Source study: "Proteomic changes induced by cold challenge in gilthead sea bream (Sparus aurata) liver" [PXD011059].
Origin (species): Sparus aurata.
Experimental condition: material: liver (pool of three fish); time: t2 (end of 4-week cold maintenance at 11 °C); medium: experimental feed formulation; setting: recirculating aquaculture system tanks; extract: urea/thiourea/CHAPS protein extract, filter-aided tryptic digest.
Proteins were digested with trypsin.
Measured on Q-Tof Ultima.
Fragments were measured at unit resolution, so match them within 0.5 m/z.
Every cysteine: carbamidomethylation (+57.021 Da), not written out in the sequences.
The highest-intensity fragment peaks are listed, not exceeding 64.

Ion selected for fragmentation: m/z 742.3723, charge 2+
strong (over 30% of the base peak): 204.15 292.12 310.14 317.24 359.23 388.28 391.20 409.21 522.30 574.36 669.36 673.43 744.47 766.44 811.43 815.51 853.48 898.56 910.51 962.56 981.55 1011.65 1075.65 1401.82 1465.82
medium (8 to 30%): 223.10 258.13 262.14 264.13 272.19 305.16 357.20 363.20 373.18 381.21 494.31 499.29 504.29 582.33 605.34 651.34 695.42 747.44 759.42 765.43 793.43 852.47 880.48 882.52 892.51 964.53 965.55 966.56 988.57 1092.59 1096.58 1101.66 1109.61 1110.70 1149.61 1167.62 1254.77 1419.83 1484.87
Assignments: 391.20 [b4-18], 409.21 [b4], 811.43 [b8], 574.36 [y6], 292.12 [b3-18], 310.14 [b3], 522.30 [b5], 669.36 [b6], 815.51 [y9], 204.15 [y2], 1075.65 [y11], 962.56 [y10], 744.47 [y8], 388.28 [y4], 910.51 [b9], 673.43 [y7], 317.24 [y3], 381.21 [a4], 1167.62 [b12], 223.10 [b2], 1149.61 [b12-18], 793.43 [b8-18], 504.29 [b5-18], 1096.58 [b11], 651.34 [b6-18], 882.52 [a9], 892.51 [b9-18], 499.29 [y5-18], 494.31 [a5]
Best match: [Formyl]-HGSVIM[Oxidation]AAVGEAIGK
Confidence: 85%
Could also be: anything else, probability 15%
Modifications: formylation on the N-terminus and oxidation on M6; Molecular formula: C63H106N18O21S; Error: -13.5 ppm; Share of listed intensity explained: 56%; Neutral mass: 1482.730 Da; Order not fixed by the main ion series: H1-G2, G10-E11, G14-K15